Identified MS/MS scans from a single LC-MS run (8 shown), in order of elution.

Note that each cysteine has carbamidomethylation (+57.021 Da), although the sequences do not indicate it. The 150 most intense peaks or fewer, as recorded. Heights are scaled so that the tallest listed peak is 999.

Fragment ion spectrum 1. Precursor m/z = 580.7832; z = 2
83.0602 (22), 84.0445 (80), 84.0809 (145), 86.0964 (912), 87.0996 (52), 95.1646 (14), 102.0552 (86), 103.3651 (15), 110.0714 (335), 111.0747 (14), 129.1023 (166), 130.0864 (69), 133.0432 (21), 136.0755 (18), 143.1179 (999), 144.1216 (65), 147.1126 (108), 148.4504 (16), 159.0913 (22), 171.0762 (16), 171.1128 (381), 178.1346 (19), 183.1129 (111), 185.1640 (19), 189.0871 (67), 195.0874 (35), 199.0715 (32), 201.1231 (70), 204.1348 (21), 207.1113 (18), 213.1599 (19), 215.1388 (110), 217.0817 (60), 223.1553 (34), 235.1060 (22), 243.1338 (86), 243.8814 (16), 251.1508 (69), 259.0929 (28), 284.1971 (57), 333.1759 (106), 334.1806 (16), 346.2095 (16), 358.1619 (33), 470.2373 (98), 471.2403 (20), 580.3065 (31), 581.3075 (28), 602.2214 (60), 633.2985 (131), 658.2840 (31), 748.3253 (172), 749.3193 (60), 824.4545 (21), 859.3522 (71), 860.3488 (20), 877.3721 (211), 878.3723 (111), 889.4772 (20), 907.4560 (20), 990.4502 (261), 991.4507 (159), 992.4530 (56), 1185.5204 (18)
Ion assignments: 147.1126 -> y1; 333.1759 -> y3; 470.2373 -> y4; 633.2985 -> y5; 748.3253 -> y6; 877.3721 -> y7; 990.4502 -> y8; 171.1128 -> b2; 284.1971 -> b3; 129.1023 -> y1-H2O; 130.0864 -> y1-NH3; 859.3522 -> y7-H2O; 143.1179 -> a2; 185.1640 -> VL-CO internal; 195.0874 -> HG internal; 213.1599 -> VL internal; 215.1388 -> LE-CO internal; 243.1338 -> LE internal; 358.1619 -> LED internal; 84.0445 -> immonium E-H2O; 84.0809 -> immonium K-NH3; 86.0964 -> immonium L/I; 102.0552 -> immonium E; 110.0714 -> immonium H; 136.0755 -> immonium Y; 87.0996 -> immonium L/I isotope; 111.0747 -> immonium H isotope; 144.1216 -> a2 isotope; 334.1806 -> y3 isotope; 471.2403 -> y4 isotope; 860.3488 -> y7-H2O isotope; 878.3723 -> y7 isotope; 991.4507 -> y8 isotope; 992.4530 -> y8 2nd isotope
Call: AVLEDYHGEK, 99%

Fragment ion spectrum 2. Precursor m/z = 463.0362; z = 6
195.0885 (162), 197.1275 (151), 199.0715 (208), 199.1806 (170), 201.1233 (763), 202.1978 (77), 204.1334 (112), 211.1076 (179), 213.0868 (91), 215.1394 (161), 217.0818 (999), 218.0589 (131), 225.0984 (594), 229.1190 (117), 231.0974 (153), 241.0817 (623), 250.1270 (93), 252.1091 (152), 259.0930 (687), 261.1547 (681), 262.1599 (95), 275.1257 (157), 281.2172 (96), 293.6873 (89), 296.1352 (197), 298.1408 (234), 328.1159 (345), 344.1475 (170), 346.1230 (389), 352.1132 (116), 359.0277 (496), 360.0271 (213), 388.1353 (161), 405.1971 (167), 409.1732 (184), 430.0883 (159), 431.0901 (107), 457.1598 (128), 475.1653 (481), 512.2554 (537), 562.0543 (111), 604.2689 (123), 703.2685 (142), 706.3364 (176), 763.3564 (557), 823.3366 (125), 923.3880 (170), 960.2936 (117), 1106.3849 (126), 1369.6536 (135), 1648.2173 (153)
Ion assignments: 204.1334 -> y2; 261.1547 -> y3; 512.2554 -> y6; 706.3364 -> y8; 763.3564 -> y9; 923.3880 -> y10; 229.1190 -> b2; 703.2685 -> b6; 211.1076 -> b2-H2O; 298.1408 -> b3-H2O; 201.1233 -> a2; 252.1091 -> HGG internal; 296.1352 -> ASH internal; 346.1230 -> SEE internal; 388.1353 -> EEE internal; 475.1653 -> SEEE internal; 262.1599 -> y3 isotope
Call: EVSEEEILASHHGGGTGCCGGHGGHGGK, 90%

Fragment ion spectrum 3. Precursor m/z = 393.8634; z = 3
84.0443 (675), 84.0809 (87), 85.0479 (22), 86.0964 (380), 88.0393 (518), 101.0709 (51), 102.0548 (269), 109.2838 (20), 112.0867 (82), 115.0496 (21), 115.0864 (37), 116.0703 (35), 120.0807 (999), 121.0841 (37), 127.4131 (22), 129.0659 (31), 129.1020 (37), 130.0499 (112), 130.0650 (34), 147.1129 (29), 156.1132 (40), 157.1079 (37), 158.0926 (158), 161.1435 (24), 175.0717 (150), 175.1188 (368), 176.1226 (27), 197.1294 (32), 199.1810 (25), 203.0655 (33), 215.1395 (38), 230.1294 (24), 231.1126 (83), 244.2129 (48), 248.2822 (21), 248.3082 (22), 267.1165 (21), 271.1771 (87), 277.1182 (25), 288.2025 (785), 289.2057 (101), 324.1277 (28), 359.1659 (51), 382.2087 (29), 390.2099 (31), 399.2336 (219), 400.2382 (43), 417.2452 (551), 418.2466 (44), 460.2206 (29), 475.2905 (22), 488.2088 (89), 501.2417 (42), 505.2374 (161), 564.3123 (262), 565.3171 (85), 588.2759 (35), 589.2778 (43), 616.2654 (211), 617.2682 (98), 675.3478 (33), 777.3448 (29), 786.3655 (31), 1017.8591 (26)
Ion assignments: 175.1188 -> y1; 288.2025 -> y2; 417.2452 -> y3; 564.3123 -> y4; 203.0655 -> b2; 359.1659 -> b3; 488.2088 -> b4; 616.2654 -> b5; 157.1079 -> y1-H2O; 158.0926 -> y1-NH3; 271.1771 -> y2-NH3; 399.2336 -> y3-H2O; 675.3478 -> y5-NH3; 88.0393 -> a1; 175.0717 -> a2; 588.2759 -> a5; 277.1182 -> FE internal; 501.2417 -> SREQ internal; 84.0443 -> immonium E-H2O; 86.0964 -> immonium L/I; 101.0709 -> immonium Q; 102.0548 -> immonium E; 112.0867 -> immonium R-NH3; 120.0807 -> immonium F; 85.0479 -> immonium E-H2O isotope; 121.0841 -> immonium F isotope; 176.1226 -> y1 isotope; 289.2057 -> y2 isotope; 400.2382 -> y3-H2O isotope; 418.2466 -> y3 isotope; 565.3171 -> y4 isotope; 617.2682 -> b5 isotope
Call: DSREQFEIR, 99%

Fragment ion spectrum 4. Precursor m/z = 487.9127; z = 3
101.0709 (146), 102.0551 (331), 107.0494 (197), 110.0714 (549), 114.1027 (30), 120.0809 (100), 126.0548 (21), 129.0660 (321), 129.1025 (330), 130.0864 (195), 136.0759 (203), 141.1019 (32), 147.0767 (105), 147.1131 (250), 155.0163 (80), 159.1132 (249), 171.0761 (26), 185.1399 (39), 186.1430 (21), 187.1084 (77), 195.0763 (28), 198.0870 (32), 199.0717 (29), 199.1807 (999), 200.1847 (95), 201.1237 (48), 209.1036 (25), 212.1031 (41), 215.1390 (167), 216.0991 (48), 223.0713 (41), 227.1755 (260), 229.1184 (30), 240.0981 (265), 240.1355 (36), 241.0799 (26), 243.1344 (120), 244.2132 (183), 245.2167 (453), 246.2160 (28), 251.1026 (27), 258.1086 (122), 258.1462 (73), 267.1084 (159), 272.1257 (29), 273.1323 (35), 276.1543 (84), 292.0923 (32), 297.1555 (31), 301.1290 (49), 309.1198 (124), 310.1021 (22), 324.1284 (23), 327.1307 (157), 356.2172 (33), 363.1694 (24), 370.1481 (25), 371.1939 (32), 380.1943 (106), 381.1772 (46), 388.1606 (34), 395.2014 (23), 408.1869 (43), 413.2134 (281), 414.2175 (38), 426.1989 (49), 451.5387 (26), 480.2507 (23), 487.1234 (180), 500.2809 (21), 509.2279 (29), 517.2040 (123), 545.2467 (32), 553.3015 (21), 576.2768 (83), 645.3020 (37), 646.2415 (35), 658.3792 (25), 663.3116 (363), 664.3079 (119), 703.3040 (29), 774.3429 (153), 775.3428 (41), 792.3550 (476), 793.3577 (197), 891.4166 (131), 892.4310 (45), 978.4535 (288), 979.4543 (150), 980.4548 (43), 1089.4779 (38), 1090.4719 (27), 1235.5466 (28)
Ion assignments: 147.1131 -> y1; 276.1543 -> y2; 413.2134 -> y3; 576.2768 -> y4; 663.3116 -> y5; 792.3550 -> y6; 891.4166 -> y7; 978.4535 -> y8; 1235.5466 -> y10; 227.1755 -> b2; 356.2172 -> b3; 129.1025 -> y1-H2O; 130.0864 -> y1-NH3; 258.1462 -> y2-H2O; 395.2014 -> y3-H2O; 645.3020 -> y5-H2O; 774.3429 -> y6-H2O; 388.1606 -> y6-NH3^2; 1089.4779 -> y9-NH3; 545.2467 -> y9-NH3^2; 553.3015 -> b5-H2O; 199.1807 -> a2; 159.1132 -> SV-CO internal; 187.1084 -> SV internal; 198.0870 -> QS-H2O internal; 201.1237 -> VE-CO internal; 215.1390 -> LE-CO internal; 216.0991 -> QS internal; 229.1184 -> VE internal; 240.0981 -> EQ-H2O internal; 243.1344 -> LE internal; 251.1026 -> SY internal; 258.1086 -> EQ internal; 267.1084 -> HE internal; 273.1323 -> YH-CO internal; 301.1290 -> YH internal; 371.1939 -> LEQ internal; 517.2040 -> ESYH internal; 101.0709 -> immonium Q; 102.0551 -> immonium E; 110.0714 -> immonium H; 136.0759 -> immonium Y; 200.1847 -> a2 isotope; 414.2175 -> y3 isotope; 775.3428 -> y6-H2O isotope; 793.3577 -> y6 isotope; 979.4543 -> y8 isotope; 980.4548 -> y8 2nd isotope; 1090.4719 -> y9-NH3 isotope
Call: LLEQSVESYHEK, 99%

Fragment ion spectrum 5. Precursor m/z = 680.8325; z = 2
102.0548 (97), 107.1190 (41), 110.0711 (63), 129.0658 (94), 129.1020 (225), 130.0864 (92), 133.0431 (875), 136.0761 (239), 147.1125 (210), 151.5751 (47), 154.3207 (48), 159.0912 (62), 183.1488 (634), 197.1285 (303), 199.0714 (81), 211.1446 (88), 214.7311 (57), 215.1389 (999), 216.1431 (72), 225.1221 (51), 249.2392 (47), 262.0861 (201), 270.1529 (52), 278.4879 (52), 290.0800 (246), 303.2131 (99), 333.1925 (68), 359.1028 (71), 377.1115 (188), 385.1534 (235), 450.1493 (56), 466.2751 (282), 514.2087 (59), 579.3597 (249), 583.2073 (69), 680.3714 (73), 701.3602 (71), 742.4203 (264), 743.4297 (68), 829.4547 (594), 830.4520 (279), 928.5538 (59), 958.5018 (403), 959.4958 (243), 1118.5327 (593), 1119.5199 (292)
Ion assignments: 147.1125 -> y1; 303.2131 -> y2; 466.2751 -> y3; 579.3597 -> y4; 742.4203 -> y5; 829.4547 -> y6; 958.5018 -> y7; 1118.5327 -> y8; 129.1020 -> y1-H2O; 130.0864 -> y1-NH3; 225.1221 -> b2-H2O; 385.1534 -> b3-H2O; 102.0548 -> a1; 215.1389 -> a2; 262.0861 -> CE-CO internal; 290.0800 -> CE internal; 359.1028 -> CES-H2O internal; 377.1115 -> CES internal; 133.0431 -> immonium C(cam); 136.0761 -> immonium Y; 216.1431 -> a2 isotope; 743.4297 -> y5 isotope; 830.4520 -> y6 isotope
Call: EICESYIYRK, 99%

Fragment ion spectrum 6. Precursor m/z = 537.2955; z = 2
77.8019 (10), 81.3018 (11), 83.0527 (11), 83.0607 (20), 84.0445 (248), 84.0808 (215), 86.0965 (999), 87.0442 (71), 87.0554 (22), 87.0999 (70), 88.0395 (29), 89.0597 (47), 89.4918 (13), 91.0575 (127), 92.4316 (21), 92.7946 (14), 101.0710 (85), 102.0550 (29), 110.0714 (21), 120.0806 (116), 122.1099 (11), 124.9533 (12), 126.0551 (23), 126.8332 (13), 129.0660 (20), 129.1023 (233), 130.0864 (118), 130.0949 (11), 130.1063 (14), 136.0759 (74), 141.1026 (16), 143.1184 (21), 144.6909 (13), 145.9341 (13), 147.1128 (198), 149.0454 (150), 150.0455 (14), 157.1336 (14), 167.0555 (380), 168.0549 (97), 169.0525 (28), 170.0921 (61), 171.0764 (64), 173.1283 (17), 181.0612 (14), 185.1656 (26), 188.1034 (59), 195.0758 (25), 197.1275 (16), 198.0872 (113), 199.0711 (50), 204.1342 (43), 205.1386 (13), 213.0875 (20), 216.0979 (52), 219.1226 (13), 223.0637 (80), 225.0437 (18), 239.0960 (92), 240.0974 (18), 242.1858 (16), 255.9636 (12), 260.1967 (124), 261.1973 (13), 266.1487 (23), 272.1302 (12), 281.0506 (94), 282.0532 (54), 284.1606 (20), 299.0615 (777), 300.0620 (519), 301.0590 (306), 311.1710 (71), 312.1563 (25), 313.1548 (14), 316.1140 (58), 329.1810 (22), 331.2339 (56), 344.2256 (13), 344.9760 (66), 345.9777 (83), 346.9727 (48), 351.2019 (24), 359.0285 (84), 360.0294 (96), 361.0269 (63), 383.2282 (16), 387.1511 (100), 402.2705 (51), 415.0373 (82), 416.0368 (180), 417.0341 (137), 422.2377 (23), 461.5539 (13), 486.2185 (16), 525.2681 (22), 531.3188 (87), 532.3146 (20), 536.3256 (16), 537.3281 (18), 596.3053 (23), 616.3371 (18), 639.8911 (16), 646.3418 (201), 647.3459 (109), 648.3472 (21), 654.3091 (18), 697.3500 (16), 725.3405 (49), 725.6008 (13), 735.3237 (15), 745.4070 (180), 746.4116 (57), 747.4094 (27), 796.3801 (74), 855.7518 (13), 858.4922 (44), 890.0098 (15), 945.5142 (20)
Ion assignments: 147.1128 -> y1; 260.1967 -> y2; 331.2339 -> y3; 402.2705 -> y4; 531.3188 -> y5; 646.3418 -> y6; 745.4070 -> y7; 858.4922 -> y8; 216.0979 -> b2; 329.1810 -> b3; 129.1023 -> y1-H2O; 130.0864 -> y1-NH3; 242.1858 -> y2-H2O; 198.0872 -> b2-H2O; 199.0711 -> b2-NH3; 311.1710 -> b3-H2O; 312.1563 -> b3-NH3; 525.2681 -> b5-H2O; 654.3091 -> b6-H2O; 725.3405 -> b7-H2O; 796.3801 -> b8-H2O; 101.0710 -> a1; 188.1034 -> a2; 316.1140 -> DEA internal; 387.1511 -> DEAA internal; 84.0445 -> immonium E-H2O; 84.0808 -> immonium K-NH3; 86.0965 -> immonium L/I; 88.0395 -> immonium D; 102.0550 -> immonium E; 87.0999 -> immonium L/I isotope; 130.1063 -> y1-H2O isotope; 261.1973 -> y2 isotope; 647.3459 -> y6 isotope; 648.3472 -> y6 2nd isotope; 746.4116 -> y7 isotope; 747.4094 -> y7 2nd isotope
Call: QSIVDEAALK, 99%

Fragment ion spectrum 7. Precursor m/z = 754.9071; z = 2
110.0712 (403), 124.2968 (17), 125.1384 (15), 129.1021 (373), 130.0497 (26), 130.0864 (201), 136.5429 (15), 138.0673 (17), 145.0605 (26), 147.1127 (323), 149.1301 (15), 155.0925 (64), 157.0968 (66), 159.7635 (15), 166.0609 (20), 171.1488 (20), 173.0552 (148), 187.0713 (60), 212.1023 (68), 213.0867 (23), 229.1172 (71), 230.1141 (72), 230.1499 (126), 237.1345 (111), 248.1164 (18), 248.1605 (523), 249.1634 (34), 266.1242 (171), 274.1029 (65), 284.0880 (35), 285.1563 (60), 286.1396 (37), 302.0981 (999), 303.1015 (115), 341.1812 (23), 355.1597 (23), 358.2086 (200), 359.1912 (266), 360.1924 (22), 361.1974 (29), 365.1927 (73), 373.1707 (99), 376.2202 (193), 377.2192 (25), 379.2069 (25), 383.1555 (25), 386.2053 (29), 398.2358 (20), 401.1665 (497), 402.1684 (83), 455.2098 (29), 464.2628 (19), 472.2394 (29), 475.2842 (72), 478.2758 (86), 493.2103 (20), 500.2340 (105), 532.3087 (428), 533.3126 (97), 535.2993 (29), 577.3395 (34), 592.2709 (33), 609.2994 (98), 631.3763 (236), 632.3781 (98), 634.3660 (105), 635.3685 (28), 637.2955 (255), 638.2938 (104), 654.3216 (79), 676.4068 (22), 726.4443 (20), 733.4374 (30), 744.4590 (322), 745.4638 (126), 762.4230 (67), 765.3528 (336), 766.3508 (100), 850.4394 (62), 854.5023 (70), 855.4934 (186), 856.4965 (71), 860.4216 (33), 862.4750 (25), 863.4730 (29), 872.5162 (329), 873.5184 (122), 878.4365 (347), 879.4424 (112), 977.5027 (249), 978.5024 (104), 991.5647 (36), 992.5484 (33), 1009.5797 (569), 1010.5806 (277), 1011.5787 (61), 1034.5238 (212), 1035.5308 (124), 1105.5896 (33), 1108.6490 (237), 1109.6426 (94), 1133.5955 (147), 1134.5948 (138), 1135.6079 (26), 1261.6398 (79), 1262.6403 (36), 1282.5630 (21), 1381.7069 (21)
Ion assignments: 147.1127 -> y1; 248.1605 -> y2; 376.2202 -> y3; 475.2842 -> y4; 532.3087 -> y5; 631.3763 -> y6; 744.4590 -> y7; 872.5162 -> y8; 1009.5797 -> y9; 1108.6490 -> y10; 173.0552 -> b2; 302.0981 -> b3; 401.1665 -> b4; 500.2340 -> b5; 637.2955 -> b6; 765.3528 -> b7; 878.4365 -> b8; 977.5027 -> b9; 1034.5238 -> b10; 1133.5955 -> b11; 129.1021 -> y1-H2O; 130.0864 -> y1-NH3; 230.1499 -> y2-H2O; 358.2086 -> y3-H2O; 359.1912 -> y3-NH3; 726.4443 -> y7-H2O; 854.5023 -> y8-H2O; 855.4934 -> y8-NH3; 991.5647 -> y9-H2O; 992.5484 -> y9-NH3; 284.0880 -> b3-H2O; 383.1555 -> b4-H2O; 860.4216 -> b8-H2O; 145.0605 -> a2; 274.1029 -> a3; 373.1707 -> a4; 472.2394 -> a5; 609.2994 -> a6; 850.4394 -> a8; 157.0968 -> VG internal; 187.0713 -> GE internal; 212.1023 -> QT-H2O internal; 229.1172 -> EV internal; 230.1141 -> QT internal; 237.1345 -> VH internal; 266.1242 -> HQ internal; 285.1563 -> GVQ internal; 286.1396 -> GEV internal; 365.1927 -> VHQ internal; 379.2069 -> HQL internal; 386.2053 -> GVQT internal; 464.2628 -> VVHQ internal; 478.2758 -> VHQL internal; 110.0712 -> immonium H; 249.1634 -> y2 isotope; 303.1015 -> b3 isotope; 360.1924 -> y3-NH3 isotope; 402.1684 -> b4 isotope; 533.3126 -> y5 isotope; 632.3781 -> y6 isotope; 638.2938 -> b6 isotope; 745.4638 -> y7 isotope; 766.3508 -> b7 isotope; 856.4965 -> y8-NH3 isotope; 873.5184 -> y8 isotope; 879.4424 -> b8 isotope; 978.5024 -> b9 isotope; 1010.5806 -> y9 isotope; 1011.5787 -> y9 2nd isotope; 1035.5308 -> b10 isotope; 1109.6426 -> y10 isotope; 1134.5948 -> b11 isotope; 1135.6079 -> b11 2nd isotope
Call: DGEVVHQLVGVQTK, 99%

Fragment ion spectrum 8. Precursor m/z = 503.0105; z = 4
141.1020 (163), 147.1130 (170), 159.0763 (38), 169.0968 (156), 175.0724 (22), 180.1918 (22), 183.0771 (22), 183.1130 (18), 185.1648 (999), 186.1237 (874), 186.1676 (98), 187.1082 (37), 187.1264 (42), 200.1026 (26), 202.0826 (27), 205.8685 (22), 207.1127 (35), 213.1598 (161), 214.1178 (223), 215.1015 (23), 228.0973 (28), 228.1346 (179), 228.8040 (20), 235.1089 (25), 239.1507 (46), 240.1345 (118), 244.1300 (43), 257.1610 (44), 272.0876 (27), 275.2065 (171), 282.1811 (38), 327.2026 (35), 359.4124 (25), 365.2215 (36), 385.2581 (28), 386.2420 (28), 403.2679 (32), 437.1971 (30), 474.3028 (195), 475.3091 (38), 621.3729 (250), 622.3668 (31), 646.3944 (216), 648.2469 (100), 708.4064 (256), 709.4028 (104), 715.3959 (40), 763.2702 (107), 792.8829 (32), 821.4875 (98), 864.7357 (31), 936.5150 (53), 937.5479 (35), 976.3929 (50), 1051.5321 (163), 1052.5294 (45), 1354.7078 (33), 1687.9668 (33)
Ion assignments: 147.1130 -> y1; 275.2065 -> y2; 403.2679 -> y3; 474.3028 -> y4; 621.3729 -> y5; 708.4064 -> y6; 821.4875 -> y7; 936.5150 -> y8; 1051.5321 -> y9; 213.1598 -> b2; 327.2026 -> b3; 385.2581 -> y3-H2O; 386.2420 -> y3-NH3; 185.1648 -> a2; 175.0724 -> SS internal; 186.1237 -> NV-CO internal; 187.1082 -> VD-CO internal; 200.1026 -> AQ internal; 207.1127 -> SF-CO internal; 214.1178 -> NV internal; 215.1015 -> VD internal; 228.1346 -> IN internal; 235.1089 -> SF internal; 244.1300 -> DK internal; 257.1610 -> QK internal; 186.1676 -> a2 isotope; 187.1264 -> NV-CO internal isotope; 475.3091 -> y4 isotope; 1052.5294 -> y9 isotope
Call: VINVDSSDKDDLSFAQKK, 99%

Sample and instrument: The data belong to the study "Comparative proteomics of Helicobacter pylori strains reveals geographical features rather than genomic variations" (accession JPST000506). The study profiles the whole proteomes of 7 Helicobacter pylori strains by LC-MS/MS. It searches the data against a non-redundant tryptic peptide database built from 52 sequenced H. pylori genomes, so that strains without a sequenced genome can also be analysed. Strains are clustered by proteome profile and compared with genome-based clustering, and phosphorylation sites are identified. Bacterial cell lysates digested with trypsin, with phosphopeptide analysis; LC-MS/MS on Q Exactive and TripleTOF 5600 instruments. The proteins were cleaved with trypsin.